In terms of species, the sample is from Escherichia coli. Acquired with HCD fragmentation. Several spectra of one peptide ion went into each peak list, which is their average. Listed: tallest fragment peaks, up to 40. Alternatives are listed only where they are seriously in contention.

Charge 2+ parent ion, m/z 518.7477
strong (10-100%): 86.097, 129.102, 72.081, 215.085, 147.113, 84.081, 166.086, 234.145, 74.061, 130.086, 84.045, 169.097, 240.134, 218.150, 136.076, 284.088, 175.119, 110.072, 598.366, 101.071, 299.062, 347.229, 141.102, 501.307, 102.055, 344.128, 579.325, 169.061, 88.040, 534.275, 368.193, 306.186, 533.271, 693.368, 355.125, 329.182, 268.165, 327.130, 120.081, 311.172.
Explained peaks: imm V at 72.081 | imm T at 74.061 | imm E-H2O at 84.045 | imm K-NH3 at 84.081 | imm E at 102.055 | imm F at 120.081 | y1-H2O at 129.102 | y1-NH3 at 130.086 | y1 at 147.113 | a2 at 215.085 | b3 at 344.128 | y4 at 579.325 | y5 at 693.368
Proposed sequence: C[Pyro-carbamidomethyl]VTNFREK
Assignment confidence: 0.90
Modifications: cyclised carbamidomethylation on C1 | Calculated monoisotopic mass: 1035.4808 Da | Share of listed intensity explained: 44% | Bonds covered: 3 of 7 | Taxon: Escherichia coli